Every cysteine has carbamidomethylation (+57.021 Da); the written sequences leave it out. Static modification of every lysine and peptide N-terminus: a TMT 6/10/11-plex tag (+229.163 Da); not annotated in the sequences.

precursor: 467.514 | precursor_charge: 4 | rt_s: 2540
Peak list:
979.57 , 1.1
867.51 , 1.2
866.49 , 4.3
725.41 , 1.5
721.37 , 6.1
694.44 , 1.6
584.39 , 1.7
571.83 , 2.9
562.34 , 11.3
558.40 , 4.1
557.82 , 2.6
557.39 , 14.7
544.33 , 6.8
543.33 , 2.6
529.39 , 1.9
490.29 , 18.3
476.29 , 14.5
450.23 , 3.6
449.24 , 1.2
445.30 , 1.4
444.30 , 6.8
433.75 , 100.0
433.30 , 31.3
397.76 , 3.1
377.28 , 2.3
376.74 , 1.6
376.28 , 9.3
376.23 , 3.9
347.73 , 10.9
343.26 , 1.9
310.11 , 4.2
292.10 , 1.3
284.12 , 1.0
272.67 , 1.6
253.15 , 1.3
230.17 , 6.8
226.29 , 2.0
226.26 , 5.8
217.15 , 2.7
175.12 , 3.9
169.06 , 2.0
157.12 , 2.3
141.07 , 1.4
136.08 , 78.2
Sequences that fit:
#1 LTIHGDLYYEGK | 99%
Share of listed intensity explained: 79%
Bond coverage: 9 of 11
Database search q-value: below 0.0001
Protein match: Splicing factor 3B subunit 2 (SF3B2, Q13435)
Protein positions: 584-595
Residues the ladder does not order: G5-D6, G11-K12
Peak labels: 136.08 -> Imm-Y | 217.15 -> y2++ | 230.17 -> tag ion | 272.67 -> y3-H2O++ | 310.11 -> internal HGD | 343.26 -> b1 | 347.73 -> b4++ | 433.30 -> y2 | 433.75 -> b6++ | 444.30 -> b2 | 490.29 -> b7++ | 529.39 -> a3 | 544.33 -> y3-H2O | 557.39 -> b3 | 562.34 -> y3 | 571.83 -> b8++ | 694.44 -> b4 | 725.41 -> y4 | 866.49 -> b6 | 979.57 -> b7

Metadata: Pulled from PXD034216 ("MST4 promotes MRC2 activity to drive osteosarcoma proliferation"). Sample organism: Homo sapiens. Digestion protease: trypsin. The measurements used Orbitrap Fusion as the mass spectrometer and HCD for fragmentation.